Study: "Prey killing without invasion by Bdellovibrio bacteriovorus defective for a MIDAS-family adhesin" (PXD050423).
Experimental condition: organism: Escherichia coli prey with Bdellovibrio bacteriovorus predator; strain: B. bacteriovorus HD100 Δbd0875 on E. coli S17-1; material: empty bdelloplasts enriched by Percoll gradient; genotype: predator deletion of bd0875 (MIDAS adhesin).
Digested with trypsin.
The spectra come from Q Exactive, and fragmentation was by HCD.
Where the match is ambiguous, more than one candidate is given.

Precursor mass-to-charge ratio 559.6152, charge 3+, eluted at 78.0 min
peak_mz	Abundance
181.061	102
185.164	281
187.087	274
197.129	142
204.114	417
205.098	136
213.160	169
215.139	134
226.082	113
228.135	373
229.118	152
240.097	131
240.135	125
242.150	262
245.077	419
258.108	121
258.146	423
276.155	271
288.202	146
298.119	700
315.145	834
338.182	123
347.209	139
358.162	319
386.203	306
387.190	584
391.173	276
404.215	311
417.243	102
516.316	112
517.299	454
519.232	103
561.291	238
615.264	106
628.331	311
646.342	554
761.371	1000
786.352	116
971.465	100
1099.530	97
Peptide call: AVGFWQNLDELQEK
P(correct): 0.99
PTMs: none
Chemical formula: C76H113N19O24
Precursor mass error: +1.9 ppm
Intensity explained: 66%
Bond coverage: 6 of 13
Measured neutral mass: 1675.824 Da
Cleavage: one end was not made by the enzyme
Matched peaks:
205.098  int(GF)
228.135  b3
229.118  int(LD)
240.097  int(QE-18)
242.150  int(LQ)
245.077  int(DE)
258.108  int(QE)
258.146  y2-18
276.155  y2
315.145  int(WQ)
358.162  int(LDE)
386.203  y3-18
387.190  y3-17
404.215  y3
517.299  y4
628.331  y5-18
646.342  y5
761.371  y6
786.352  b7-17
971.465  y8-17
1099.530  y9-17